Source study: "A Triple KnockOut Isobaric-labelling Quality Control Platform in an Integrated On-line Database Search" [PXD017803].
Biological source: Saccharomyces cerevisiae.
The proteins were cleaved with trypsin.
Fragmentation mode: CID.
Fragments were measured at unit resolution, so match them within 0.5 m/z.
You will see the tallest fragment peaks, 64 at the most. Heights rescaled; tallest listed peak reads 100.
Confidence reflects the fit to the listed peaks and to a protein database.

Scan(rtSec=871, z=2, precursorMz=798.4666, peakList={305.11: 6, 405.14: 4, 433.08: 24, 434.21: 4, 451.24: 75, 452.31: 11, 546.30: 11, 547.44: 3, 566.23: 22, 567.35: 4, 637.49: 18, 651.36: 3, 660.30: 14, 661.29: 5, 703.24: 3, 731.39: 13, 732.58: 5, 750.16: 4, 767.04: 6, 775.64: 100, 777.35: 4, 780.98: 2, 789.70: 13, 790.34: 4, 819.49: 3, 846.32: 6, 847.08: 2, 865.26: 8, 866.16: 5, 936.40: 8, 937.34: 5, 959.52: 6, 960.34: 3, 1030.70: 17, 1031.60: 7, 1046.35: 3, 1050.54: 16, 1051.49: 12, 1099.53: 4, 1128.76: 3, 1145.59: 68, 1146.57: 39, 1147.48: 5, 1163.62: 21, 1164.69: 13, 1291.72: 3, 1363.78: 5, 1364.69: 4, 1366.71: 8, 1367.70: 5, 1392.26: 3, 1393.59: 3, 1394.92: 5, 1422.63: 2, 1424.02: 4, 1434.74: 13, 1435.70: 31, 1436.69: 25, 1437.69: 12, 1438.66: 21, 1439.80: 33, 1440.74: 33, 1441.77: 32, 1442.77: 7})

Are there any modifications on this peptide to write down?
Yes; an iTRAQ 8-plex tag on the N-terminus, formylation on S5 and an iTRAQ 8-plex tag on K9.

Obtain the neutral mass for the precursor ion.
From (m/z − 1.00728) × 2 we get 1594.919 Da.

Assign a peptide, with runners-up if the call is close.
[+304.2054]-QLNAS[+27.9949]LADK[+304.2054]
Conf.: 90%

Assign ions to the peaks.
a1 (405.14), b1 or y5(2+) (433.08), y1 (451.24), y1 iso1 (452.31), b2 (546.30), b2 iso1 (547.44), y2 (566.23), y2 iso1 (567.35), y3 (637.49), b3 (660.30), b3 iso1 (661.29), b4 (731.39), b4 iso1 (732.58), p-H2O(2+) (789.70), b5 (846.32), y6 (936.40), y6 iso1 (937.34), b6 (959.52), b6 iso1 (960.34), b7 (1030.70), b7 iso1 (1031.60), y7 (1050.54), y7 iso1 (1051.49), b8 (1145.59), b8 iso1 (1146.57), y8 (1163.62), y8 iso1 (1164.69)

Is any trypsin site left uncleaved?
None present.

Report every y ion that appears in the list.
y1, y2, y3, y6, y7 and y8.

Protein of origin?
Elongation factor 1-beta (EFB1, P32471), residues 14 to 22.

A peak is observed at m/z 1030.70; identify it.
The identity of the m/z 1030.70 peak is b7: the first 7 residues (QLNASLA), charge 1+.